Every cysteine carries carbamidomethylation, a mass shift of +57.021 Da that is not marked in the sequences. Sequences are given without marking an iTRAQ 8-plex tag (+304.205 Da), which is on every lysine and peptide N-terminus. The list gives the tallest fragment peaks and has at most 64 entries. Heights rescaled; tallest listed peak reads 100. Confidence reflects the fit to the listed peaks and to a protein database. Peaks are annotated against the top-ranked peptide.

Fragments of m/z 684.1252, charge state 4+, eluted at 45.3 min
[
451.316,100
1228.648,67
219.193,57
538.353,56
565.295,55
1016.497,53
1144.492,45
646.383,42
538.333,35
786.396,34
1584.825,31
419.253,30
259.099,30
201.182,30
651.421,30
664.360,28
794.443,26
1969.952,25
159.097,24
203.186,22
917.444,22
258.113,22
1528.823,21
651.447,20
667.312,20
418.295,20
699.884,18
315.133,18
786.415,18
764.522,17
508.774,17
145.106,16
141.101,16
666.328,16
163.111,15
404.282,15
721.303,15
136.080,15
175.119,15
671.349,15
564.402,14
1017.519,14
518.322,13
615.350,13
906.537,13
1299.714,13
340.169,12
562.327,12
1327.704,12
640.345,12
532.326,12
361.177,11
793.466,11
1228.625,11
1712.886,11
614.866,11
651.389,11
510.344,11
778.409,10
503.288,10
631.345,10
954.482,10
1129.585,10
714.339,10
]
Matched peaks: 451.316 is y1, 538.353 is y2, 651.447 is y3, 764.522 is y4, 786.396 is b4, 917.444 is b5, 1016.497 is b6, 1129.585 is b7, 565.295 is b7^2, 1228.648 is b8, 1327.704 is b9, 664.360 is b9^2, 699.884 is b10^2, 1584.825 is b12, 1712.886 is b14, 1969.952 is b16, 794.443 is y13-NH3^2, 631.345 is b3-H2O
Assignment: EQSHMVIVVAEGAGQELLSK [very strong, 99%]
Modifications: only the fixed ones; Molecular formula: C105[13C]14H201N31[15N]2O37S; Calculated monoisotopic mass: 2732.4992 Da; Precursor error: -10.1 ppm; Matched intensity: 41%; Backbone bonds with an ion: 13 of 19; Protein match: ATP-dependent 6-phosphofructokinase (PFK, A0A445CFH7); Location: 304-323; Organism: Arachis hypogaea

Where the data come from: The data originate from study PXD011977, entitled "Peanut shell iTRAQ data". Organism(s): Arachis hypogaea. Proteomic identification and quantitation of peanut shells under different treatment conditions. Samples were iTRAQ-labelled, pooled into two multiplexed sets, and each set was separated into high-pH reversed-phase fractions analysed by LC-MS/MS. Recorded for this sample: run type: fraction series; material: shell; extract: high-pH reversed-phase peptide fraction; itraq channels: mixed treatment conditions. Proteins were subjected to digestion with trypsin. These spectra were measured on TripleTOF 5600.